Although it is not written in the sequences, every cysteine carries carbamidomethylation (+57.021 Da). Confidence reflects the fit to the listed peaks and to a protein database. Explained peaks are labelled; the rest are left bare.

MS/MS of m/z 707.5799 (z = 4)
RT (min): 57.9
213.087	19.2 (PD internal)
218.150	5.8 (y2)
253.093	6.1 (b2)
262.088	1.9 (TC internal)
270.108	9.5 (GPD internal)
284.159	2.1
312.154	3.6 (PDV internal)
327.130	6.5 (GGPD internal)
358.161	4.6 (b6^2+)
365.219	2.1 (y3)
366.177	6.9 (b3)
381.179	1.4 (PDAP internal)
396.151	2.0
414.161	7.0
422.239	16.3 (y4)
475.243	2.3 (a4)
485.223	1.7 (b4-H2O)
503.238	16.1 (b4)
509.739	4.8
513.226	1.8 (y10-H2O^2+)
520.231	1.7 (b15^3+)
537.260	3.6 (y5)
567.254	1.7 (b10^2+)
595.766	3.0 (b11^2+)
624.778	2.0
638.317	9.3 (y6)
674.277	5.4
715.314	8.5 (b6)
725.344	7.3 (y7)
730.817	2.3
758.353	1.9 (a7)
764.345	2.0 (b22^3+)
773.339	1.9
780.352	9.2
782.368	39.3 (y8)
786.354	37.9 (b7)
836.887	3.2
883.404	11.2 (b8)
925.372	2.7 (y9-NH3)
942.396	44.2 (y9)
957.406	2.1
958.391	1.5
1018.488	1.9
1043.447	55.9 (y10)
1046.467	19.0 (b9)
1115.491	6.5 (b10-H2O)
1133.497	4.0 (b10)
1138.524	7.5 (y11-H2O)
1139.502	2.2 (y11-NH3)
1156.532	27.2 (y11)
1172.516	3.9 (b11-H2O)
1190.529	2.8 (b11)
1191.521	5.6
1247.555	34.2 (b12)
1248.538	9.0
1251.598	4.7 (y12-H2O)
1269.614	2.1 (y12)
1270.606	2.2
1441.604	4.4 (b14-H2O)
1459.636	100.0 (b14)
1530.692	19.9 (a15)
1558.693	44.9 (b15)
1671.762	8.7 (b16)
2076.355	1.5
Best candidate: DHLHPDAPYSGGPDVILTCGSTDGFAK
Est. probability: 0.99
PTMs: only the fixed ones
Elemental formula: C123H183N33O42S
Precursor mass error: -0.5 ppm
Intensity explained: 91%
Bonds covered: 22 of 26
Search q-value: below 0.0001
From protein: Aminotransferase class I/classII large domain-containing protein (SMACR_02605, A0A8S9A3N9)
Residues: 164-190
Taxon: Sordaria macrospora
Neutral mass: 2826.290 Da
Order taken from the database: D1-H2, P5-D6, P13-D14, A26-K27

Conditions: The sample originates from Sordaria macrospora. Recorded for this sample: strain: R19027 (wild type); genotype: wild type; genome: PRJNA391581; material: mycelium; time: 7 days; medium: BMM liquid medium; method: trypsin digestion, pH 8. Proteins were digested with trypsin.